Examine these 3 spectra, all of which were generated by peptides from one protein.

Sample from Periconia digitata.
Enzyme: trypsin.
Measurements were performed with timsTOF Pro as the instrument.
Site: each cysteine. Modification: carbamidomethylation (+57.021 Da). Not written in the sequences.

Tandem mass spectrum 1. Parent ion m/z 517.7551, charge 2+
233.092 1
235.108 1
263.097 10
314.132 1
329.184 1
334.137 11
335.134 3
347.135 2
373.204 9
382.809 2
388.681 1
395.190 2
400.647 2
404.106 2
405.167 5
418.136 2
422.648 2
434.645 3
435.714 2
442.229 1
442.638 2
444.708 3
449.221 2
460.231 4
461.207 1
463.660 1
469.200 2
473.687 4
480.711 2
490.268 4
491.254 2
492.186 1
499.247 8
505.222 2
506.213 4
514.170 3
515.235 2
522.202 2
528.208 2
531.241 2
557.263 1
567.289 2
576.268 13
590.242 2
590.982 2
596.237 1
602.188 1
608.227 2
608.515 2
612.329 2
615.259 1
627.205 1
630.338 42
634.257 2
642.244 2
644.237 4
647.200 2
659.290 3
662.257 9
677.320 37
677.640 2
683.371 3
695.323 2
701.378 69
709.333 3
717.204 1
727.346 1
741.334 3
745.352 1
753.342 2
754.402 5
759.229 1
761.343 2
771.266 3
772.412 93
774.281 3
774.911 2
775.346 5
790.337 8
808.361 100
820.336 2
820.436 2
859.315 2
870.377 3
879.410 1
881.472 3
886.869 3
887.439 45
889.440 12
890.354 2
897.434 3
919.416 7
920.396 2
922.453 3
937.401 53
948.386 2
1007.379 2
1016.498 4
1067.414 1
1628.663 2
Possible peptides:
1. FDAALGSPEK (99%)
Fragment matches: 373.20: y(3) | 460.23: y(4) | 630.34: y(6) | 701.38: y(7) | 772.41: y(8) | 887.44: y(9) | 263.10: b(2) | 334.14: b(3) | 405.17: b(4) | 442.23: y(4)-H2O | 499.25: y(5)-H2O | 612.33: y(6)-H2O | 683.37: y(7)-H2O | 754.40: y(8)-H2O | 435.71: y(9)-NH3(2+) | 557.26: b(6)-H2O | 235.11: a(2) | 314.13: int(SPE)
Probable co-eluting peptide: VEMTNWEK, charge 2, m/z 518.73; its peaks: 576.27: y(4) | 677.32: y(5) | 808.36: y(6) | 937.40: y(7)

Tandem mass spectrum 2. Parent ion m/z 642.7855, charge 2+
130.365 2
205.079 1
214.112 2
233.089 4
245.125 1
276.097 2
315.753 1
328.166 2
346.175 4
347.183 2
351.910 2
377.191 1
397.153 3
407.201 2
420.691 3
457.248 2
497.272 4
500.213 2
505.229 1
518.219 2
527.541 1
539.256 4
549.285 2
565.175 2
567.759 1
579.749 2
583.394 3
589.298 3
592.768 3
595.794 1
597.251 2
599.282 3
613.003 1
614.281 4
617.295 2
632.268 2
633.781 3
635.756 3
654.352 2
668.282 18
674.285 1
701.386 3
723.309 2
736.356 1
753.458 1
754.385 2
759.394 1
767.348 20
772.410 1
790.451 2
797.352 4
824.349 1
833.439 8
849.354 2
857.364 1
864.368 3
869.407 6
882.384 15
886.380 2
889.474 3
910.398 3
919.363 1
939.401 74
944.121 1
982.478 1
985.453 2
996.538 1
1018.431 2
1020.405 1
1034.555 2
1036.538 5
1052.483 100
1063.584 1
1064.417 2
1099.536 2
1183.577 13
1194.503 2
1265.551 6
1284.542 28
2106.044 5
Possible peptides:
1. TMLGDVYEDGGK (99%)
Fragment matches: 505.23: y(5) | 668.28: y(6) | 767.35: y(7) | 882.38: y(8) | 939.40: y(9) | 1052.48: y(10) | 346.18: b(3) | 518.22: b(5) | 617.30: b(6) | 864.37: y(8)-H2O | 328.17: b(3)-H2O | 500.21: b(5)-H2O | 599.28: b(6)-H2O | 589.30: a(6) | 633.78: precursor-H2O(2+)

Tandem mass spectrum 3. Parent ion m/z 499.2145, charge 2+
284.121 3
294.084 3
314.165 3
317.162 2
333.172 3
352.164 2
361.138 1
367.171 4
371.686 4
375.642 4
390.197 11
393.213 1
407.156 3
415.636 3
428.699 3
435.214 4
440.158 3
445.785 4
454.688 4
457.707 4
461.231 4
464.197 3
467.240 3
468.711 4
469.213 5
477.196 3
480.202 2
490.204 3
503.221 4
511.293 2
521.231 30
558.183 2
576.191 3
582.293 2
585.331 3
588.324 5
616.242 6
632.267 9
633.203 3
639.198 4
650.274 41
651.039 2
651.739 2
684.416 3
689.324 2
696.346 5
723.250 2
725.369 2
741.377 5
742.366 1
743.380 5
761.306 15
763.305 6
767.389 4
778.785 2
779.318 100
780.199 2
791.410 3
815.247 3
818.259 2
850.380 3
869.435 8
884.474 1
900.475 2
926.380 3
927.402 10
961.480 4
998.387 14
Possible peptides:
1. AFEEMGEGK (99%)
Fragment matches: 333.17: y(3) | 390.20: y(4) | 521.23: y(5) | 650.27: y(6) | 779.32: y(7) | 926.38: y(8) | 477.20: b(4) | 503.22: y(5)-H2O | 632.27: y(6)-H2O | 761.31: y(7)-H2O | 454.69: y(8)-H2O(2+) | 490.20: precursor-H2O(2+)

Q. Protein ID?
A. Xylulose kinase (PDIGIT_LOCUS10072, A0A9W4XTF0).

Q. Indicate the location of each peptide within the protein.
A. FDAALGSPEK (152-161), TMLGDVYEDGGK (251-262), AFEEMGEGK (575-583).

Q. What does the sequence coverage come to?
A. Of the 594 residues in the protein, the peptides cover 31, or 5%.